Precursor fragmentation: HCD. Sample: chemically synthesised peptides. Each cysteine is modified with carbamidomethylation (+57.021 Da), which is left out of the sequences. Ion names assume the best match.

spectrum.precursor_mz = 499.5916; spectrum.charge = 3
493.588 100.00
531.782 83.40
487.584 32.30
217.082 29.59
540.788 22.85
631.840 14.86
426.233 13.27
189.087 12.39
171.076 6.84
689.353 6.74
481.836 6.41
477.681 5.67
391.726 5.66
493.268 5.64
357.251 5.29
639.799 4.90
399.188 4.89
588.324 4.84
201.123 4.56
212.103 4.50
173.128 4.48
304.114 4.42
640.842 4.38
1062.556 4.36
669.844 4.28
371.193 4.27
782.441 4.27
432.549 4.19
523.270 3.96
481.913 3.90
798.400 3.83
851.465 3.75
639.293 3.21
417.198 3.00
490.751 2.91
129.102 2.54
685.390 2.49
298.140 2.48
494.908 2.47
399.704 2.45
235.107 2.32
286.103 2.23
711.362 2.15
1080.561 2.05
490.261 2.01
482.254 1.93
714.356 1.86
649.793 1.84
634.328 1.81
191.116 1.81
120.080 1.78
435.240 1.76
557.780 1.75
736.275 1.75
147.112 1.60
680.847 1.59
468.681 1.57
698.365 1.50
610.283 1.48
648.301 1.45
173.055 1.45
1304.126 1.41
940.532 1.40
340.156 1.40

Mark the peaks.
precursor-H2O^3 = 493.588 | y10-H2O^2 = 531.782 | b2 = 217.082 | y10^2 = 540.788 | y12-H2O^2 = 631.840 | y8-H2O^2 = 426.233 | a2 = 189.087 | y13-H2O^2 = 689.353 | y7^2 = 391.726 | y3 = 357.251 | b4-H2O = 399.188 | y11-H2O^2 = 588.324 | internal-SI = 201.123 | internal-PN = 212.103 | internal-SI-CO = 173.128 | b3 = 304.114 | y12^2 = 640.842 | y10-H2O = 1062.556 | y7 = 782.441 | y8-H2O = 851.465 | b4 = 417.198 | y1-H2O = 129.102 | y6 = 685.390 | b3-H2O = 286.103 | y10 = 1080.561 | y8^2 = 435.240 | y1 = 147.112 | y13^2 = 698.365 | b6-H2O = 610.283

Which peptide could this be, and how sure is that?
TDSIPNSPDNVPLK, probability 0.99

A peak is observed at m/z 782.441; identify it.
m/z 782.441 corresponds to y7, i.e. the last 7 residues (PDNVPLK), charge 1+.

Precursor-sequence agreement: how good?
The calculated m/z equals 499.5912; accordingly, the error equals +0.8 ppm.

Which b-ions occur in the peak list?
b2, b3 and b4.